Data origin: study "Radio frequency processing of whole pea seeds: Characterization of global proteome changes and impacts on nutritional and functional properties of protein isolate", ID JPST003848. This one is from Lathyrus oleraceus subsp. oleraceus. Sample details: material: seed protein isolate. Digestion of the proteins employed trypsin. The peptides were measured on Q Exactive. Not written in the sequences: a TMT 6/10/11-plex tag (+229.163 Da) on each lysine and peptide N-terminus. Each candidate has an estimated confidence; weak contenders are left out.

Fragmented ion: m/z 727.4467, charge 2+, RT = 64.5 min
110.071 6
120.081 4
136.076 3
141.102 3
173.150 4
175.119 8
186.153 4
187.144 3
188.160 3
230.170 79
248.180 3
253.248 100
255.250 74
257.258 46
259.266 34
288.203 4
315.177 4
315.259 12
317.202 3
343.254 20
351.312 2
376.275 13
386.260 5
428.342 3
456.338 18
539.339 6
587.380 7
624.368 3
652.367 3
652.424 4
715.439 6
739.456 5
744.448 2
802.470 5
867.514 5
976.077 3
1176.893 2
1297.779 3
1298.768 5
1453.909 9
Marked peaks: 376.275 -> y1 +K, 539.339 -> y2 +Y, 652.424 -> y3 +L, 739.456 -> y4 +S, 867.514 -> y5 +Q, 343.254 -> b1 +L, 456.338 -> b2 +L, 587.380 -> b3 +M, 715.439 -> b4 +Q, 802.470 -> b5 +S, 315.259 -> a1, 428.342 -> a2, 136.076 -> Imm-Y, 230.170 -> tag ion
Top candidate: LLMQSLYK
Chance of being right: 99%
Could also be: none found
Molecular formula: C62[13C]8H118N12[15N]2O16S | Bonds covered: 7 of 7 | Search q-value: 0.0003 | Order taken from the database: none